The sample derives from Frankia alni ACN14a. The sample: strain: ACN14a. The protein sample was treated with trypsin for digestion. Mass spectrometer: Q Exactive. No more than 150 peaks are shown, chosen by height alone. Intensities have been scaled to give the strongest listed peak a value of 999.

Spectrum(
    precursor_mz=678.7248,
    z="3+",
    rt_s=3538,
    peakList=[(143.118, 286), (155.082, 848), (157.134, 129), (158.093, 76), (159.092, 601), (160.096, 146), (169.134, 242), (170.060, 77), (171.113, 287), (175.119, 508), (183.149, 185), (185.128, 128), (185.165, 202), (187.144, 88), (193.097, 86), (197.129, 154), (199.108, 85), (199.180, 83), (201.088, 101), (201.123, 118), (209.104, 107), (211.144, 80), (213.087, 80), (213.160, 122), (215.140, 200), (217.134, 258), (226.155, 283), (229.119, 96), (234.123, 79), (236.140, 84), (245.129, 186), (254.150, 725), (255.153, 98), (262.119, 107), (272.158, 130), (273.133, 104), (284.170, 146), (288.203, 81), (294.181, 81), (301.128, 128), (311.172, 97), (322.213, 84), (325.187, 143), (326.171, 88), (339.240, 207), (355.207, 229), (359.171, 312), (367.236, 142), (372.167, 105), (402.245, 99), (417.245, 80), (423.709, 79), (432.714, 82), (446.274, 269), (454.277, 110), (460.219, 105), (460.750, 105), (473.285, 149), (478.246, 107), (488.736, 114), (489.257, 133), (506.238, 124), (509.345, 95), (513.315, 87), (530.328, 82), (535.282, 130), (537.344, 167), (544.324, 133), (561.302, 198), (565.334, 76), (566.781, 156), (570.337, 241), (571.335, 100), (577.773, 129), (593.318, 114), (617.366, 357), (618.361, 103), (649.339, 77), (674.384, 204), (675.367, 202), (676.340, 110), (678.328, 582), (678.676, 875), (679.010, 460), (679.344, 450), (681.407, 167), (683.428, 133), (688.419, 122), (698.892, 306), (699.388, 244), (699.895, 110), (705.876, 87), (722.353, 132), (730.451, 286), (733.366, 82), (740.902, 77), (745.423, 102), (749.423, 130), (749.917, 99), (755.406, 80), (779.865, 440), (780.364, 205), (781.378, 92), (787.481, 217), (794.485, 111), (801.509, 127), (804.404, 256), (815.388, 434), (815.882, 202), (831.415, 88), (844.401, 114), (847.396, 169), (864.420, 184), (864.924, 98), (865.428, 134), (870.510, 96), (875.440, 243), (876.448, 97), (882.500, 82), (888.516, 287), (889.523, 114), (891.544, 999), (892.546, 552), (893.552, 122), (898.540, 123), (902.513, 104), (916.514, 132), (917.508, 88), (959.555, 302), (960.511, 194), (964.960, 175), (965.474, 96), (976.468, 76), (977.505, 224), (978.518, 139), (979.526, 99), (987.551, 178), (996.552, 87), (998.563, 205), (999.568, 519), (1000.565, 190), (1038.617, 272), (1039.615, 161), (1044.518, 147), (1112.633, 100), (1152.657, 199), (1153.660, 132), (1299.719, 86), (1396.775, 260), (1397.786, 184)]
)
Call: GPVLGITPFNFPLNLVAHK 0.99
Elemental formula: C98H152N24O23 | Theoretical neutral mass: 2033.1462 Da | Backbone bonds with an ion: 14 of 18 | Source protein: Succinate-semialdehyde dehydrogenase I, NADP-dependent (FRAAL6082, Q0RCW8) | Location: 144-162 | Species: Frankia alni
Peak identities: 284.170 -> y2 +HK, 355.207 -> y3 +A, 454.277 -> y4 +V, 681.407 -> y6 +NL, 794.485 -> y7 +L, 891.544 -> y8 +P, 446.274 -> y8(2+), 1038.617 -> y9 +F, 1152.657 -> y10 +N, 1299.719 -> y11 +F, 1396.775 -> y12 +P, 698.892 -> y12(2+), 749.423 -> y13(2+) +T, 155.082 -> b2 +GP, 254.150 -> b3 +V, 367.236 -> b4 +L, 537.344 -> b6 +GI, 882.500 -> b9 +TPF, 996.552 -> b10 +N, 740.902 -> y13-NH3(2+), 236.140 -> b3-H2O, 226.155 -> a3, 339.240 -> a4, 509.345 -> a6, 272.158 -> int. GIT, 325.187 -> int. PLN, 359.171 -> int. PFN, 460.219 -> int. TPFN, 506.238 -> int. PFNF, 255.153 -> b3 iso1, 699.388 -> y12(2+) iso1, 699.895 -> y12(2+) iso2, 892.546 -> y8 iso1, 893.552 -> y8 iso2, 1039.615 -> y9 iso1, 1153.660 -> y10 iso1, 1397.786 -> y12 iso1